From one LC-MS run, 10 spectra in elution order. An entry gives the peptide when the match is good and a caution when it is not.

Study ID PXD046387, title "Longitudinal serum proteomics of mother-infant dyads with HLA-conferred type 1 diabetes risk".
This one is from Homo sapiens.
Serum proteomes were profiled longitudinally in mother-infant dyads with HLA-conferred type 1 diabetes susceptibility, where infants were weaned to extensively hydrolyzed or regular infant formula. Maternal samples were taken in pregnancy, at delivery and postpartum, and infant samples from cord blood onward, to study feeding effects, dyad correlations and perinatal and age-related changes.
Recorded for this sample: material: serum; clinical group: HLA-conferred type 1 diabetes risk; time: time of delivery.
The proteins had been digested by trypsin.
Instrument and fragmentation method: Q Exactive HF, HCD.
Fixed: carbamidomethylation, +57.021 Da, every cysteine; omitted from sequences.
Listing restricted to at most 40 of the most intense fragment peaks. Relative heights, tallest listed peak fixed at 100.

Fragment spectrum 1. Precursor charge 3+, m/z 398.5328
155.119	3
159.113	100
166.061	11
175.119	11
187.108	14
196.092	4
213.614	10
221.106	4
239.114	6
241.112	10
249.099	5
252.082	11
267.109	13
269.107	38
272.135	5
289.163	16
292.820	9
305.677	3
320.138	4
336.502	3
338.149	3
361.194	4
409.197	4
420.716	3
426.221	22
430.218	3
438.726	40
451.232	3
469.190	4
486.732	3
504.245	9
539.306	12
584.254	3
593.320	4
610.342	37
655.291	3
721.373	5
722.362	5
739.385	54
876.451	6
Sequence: SVMHEALHNR (prob. 0.99)
Modifications: none
Chemical formula: C49H80N18O15S
Mass error: -0.5 ppm
Annotated peaks: 159.113: a2 | 175.119: y1 | 187.108: b2 | 213.614: y3++ | 239.114: int. HE-CO | 241.112: int. MH-CO | 249.099: int. HE-H2O | 267.109: int. HE | 269.107: int. MH | 272.135: y2-NH3 | 289.163: y2 | 292.820: y7+++ | 305.677: y5++ | 320.138: int. HEA-H2O | 336.502: y8+++ | 338.149: int. HEA | 361.194: y6-H2O++ | 409.197: y3-NH3 | 426.221: y3 | 438.726: y7++ | 451.232: int. HEAL | 469.190: int. MHEA | 504.245: y8++ | 539.306: y4 | 584.254: b5 | 593.320: y5-NH3 | 610.342: y5 | 655.291: b6 | 721.373: y6-H2O | 722.362: y6-NH3 | 739.385: y6 | 876.451: y7

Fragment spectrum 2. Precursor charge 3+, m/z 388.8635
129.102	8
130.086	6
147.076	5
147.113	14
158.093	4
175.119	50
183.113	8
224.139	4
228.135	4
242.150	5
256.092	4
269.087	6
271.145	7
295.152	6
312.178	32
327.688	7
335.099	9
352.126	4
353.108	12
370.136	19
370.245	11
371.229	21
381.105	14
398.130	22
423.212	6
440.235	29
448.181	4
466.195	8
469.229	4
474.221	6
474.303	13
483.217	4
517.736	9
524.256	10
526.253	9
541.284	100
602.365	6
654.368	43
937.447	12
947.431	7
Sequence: LNN(-nh3)GEITQHR (prob. 0.70) or something unlisted (prob. 0.30)
Annotated peaks: 158.093: y1-NH3 | 175.119: y1 | 228.135: b2 | 269.087: int. NN(-nh3)G | 271.145: y4++ | 295.152: y2-NH3 | 312.178: y2 | 327.688: y5++ | 398.130: int. NN(-nh3)GE | 423.212: y3-NH3 | 440.235: y3 | 469.229: y8++ | 517.736: y9-NH3++ | 524.256: y4-NH3 | 526.253: y9++ | 541.284: y4 | 654.368: y5 | 937.447: y8

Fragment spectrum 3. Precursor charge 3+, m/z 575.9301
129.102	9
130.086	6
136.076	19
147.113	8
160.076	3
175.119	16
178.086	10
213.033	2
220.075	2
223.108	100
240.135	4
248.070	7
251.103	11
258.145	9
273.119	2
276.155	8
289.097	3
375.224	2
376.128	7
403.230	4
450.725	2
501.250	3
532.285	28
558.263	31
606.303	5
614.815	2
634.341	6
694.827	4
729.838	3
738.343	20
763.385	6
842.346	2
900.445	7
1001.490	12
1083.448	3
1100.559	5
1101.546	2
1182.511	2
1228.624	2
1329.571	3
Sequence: not identified

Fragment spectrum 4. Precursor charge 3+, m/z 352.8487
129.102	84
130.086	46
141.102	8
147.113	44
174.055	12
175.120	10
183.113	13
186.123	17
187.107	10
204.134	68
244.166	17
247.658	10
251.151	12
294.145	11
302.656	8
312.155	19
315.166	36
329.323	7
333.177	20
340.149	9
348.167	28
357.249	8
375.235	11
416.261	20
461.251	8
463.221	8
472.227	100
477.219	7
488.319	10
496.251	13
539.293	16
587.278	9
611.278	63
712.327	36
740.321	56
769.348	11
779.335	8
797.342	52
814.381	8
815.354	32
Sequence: LD(-h2o)ELRDEGK (prob. 0.65) or LDE(-h2o)LRDEGK (prob. 0.25)
Localization is not certain.
Annotated peaks (top candidate): 129.102: y1-H2O | 130.086: y1-NH3 | 147.113: y1 | 183.113: a2 | 186.123: y2-H2O | 187.107: y2-NH3 | 204.134: y2 | 294.145: y5-NH3++ | 302.656: y5++ | 312.155: a3 | 315.166: y3-H2O | 333.177: y3 | 340.149: b3 | 463.221: y8-H2O++ | 472.227: y8++ | 496.251: int. D(-h2o)ELR | 587.278: y5-NH3

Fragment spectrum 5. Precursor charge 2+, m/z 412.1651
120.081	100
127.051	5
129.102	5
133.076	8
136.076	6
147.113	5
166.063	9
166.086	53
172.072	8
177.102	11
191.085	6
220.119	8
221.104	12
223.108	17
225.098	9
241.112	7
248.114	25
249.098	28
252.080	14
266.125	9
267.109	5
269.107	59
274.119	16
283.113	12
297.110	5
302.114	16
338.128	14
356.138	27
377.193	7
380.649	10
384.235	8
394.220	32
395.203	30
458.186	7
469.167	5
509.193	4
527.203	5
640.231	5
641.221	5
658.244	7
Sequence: MHSMNGF (prob. 0.90)
Modifications: none
Chemical formula: C34H50N10O10S2
Mass error: +0.4 ppm
Annotated peaks: 120.081: F immonium | 166.086: y1 | 172.072: int. NG | 223.108: y2 | 225.098: int. HS | 241.112: a2 | 269.107: b2 | 338.128: b3-H2O | 356.138: b3 | 469.167: b4-H2O | 640.231: b6-H2O | 641.221: b6-NH3 | 658.244: b6

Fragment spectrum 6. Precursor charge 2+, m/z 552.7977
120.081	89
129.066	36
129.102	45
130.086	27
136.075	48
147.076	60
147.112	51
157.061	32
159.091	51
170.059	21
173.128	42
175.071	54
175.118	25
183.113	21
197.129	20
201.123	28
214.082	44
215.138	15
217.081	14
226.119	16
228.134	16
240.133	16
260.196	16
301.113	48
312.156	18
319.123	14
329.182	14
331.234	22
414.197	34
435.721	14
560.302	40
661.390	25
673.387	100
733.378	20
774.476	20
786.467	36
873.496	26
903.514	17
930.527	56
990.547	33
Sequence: SSGSLLNN(deam)AIK (prob. 0.70) or SSGSLLN(deam)NAIK (prob. 0.30)
Localization is not certain.
Annotated peaks (top candidate): 129.102: y1-H2O | 130.086: y1-NH3 | 147.076: a2 | 147.112: y1 | 157.061: b2-H2O | 173.128: int. SL-CO | 175.071: b2 | 183.113: int. SL-H2O | 201.123: int. SL | 214.082: b3-H2O | 228.134: int. LN | 260.196: y2 | 301.113: b4-H2O | 319.123: b4 | 331.234: y3 | 414.197: b5-H2O | 560.302: y5 | 673.387: y6 | 786.467: y7 | 873.496: y8 | 930.527: y9

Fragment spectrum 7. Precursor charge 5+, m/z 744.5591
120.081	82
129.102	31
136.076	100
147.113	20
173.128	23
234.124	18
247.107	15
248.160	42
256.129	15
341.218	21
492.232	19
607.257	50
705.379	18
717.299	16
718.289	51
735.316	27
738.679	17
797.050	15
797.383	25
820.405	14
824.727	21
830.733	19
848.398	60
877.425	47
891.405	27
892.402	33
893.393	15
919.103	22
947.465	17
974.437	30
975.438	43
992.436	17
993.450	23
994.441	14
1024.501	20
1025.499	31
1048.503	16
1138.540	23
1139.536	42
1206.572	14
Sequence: TPGIWLLHCHVTDHIHAGMETTYTVLQN(deam)EDTK (prob. 0.90)
Modifications: deamidation on N28
Chemical formula: C163H248N44O52S2
Mass error: +1.0 ppm
Annotated peaks: 129.102: y1-H2O | 136.076: Y immonium | 147.113: y1 | 248.160: y2 | 256.129: b3 | 341.218: int. VLQ | 492.232: y4 | 607.257: y5 | 717.299: y6-H2O | 718.289: y6-NH3 | 735.316: y6 | 848.398: y7 | 892.402: y16-H2O++ | 947.465: y8 | 1206.572: y31+++

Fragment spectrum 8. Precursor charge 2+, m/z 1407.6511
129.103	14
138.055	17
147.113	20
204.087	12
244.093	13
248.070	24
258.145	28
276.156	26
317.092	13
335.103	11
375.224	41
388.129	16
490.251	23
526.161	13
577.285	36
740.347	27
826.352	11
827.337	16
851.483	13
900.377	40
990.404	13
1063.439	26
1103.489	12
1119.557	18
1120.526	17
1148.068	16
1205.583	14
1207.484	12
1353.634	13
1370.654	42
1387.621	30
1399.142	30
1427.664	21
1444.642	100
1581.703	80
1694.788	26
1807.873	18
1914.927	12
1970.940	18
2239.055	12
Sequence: SCSANGPGLYLIHGPNLYCYSDVEK (prob. 0.99)
Modifications: only the fixed ones
Chemical formula: C123H184N32O40S2
Mass error: +3.1 ppm
Annotated peaks: 129.103: y1-H2O | 147.113: y1 | 248.070: b2 | 258.145: y2-H2O | 276.156: y2 | 317.092: b3-H2O | 335.103: b3 | 375.224: y3 | 388.129: b4-H2O | 490.251: y4 | 526.161: int. CYSD | 577.285: y5 | 740.347: y6 | 826.352: b9-H2O | 827.337: b9-NH3 | 900.377: y7 | 990.404: b10-NH3 | 1063.439: y8 | 1103.489: b11-NH3 | 1119.557: y19++ | 1148.068: y20++ | 1353.634: b13-NH3 | 1370.654: b13 | 1387.621: y11 | 1399.142: precursor-NH3++ | 1427.664: b14 | 1444.642: y12 | 1581.703: y13 | 1694.788: y14 | 1807.873: y15 | 1914.927: b18 | 1970.940: y16

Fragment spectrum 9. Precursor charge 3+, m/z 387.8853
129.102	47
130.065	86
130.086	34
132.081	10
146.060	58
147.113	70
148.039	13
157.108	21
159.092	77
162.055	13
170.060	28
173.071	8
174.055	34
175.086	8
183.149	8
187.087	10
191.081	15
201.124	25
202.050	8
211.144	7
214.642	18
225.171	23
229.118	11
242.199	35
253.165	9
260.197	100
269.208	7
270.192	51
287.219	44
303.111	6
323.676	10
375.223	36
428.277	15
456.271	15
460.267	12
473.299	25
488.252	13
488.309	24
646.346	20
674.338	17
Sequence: RLWW(diox)LDLK (prob. 0.75) or RLW(diox)WLDLK (prob. 0.15)
Localization is not certain.
Annotated peaks (top candidate): 129.102: y1-H2O | 130.086: y1-NH3 | 147.113: y1 | 159.092: W immonium | 201.124: int. LD-CO | 229.118: int. LD | 242.199: a2 | 253.165: b2-NH3 | 260.197: y2 | 270.192: b2 | 375.223: y3 | 428.277: a3 | 456.271: b3 | 488.309: y4 | 646.346: a4 | 674.338: b4

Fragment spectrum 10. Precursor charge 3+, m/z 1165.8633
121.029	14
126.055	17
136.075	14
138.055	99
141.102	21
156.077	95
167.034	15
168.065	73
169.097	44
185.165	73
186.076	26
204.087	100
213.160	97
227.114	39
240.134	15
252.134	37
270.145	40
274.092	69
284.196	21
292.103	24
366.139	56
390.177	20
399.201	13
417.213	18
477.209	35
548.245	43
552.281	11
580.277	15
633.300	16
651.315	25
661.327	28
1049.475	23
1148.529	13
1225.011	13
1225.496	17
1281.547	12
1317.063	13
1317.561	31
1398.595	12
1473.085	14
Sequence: VLAPATFYAICQQDSCHQEQVCEVIASYAH (prob. 0.90)
Modifications: only the fixed ones
Chemical formula: C151H227N41O49S3
Mass error: -0.4 ppm
Annotated peaks: 136.075: Y immonium | 141.102: int. AP-CO | 156.077: y1 | 169.097: int. AP | 185.165: a2 | 213.160: b2 | 227.114: y2 | 240.134: int. APA | 252.134: int. PAT-H2O | 270.145: int. PAT | 284.196: b3 | 390.177: y3 | 417.213: int. PATF | 477.209: y4 | 548.245: y5 | 580.277: int. PATFY | 651.315: int. PATFYA | 661.327: y6 | 1049.475: y9 | 1148.529: y10 | 1225.011: y20++ | 1281.547: y21++ | 1317.063: y22++ | 1317.561: y22++ 13C | 1398.595: y23++